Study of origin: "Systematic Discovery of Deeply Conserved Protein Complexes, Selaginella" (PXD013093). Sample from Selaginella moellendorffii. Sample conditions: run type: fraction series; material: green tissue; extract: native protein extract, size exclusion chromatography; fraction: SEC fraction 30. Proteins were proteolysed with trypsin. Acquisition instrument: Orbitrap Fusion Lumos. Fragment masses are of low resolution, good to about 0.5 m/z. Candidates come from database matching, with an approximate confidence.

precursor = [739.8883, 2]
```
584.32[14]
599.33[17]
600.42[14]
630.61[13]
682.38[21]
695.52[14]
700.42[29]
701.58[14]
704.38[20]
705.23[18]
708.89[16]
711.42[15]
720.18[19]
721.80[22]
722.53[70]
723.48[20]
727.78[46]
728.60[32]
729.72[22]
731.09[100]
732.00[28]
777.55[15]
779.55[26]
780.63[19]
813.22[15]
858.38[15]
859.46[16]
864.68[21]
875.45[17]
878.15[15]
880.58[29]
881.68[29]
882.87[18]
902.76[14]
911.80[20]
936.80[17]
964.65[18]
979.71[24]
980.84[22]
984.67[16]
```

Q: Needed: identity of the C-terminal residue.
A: R (arginine).

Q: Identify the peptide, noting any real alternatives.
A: ALEWVTGTALDFR, probability 95%

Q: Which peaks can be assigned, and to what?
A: 700.42 b6; 701.58 b6 iso1; 722.53 y6; 723.48 y6 iso1; 731.09 parent-18^2; 779.55 y7; 880.58 y8; 979.71 y9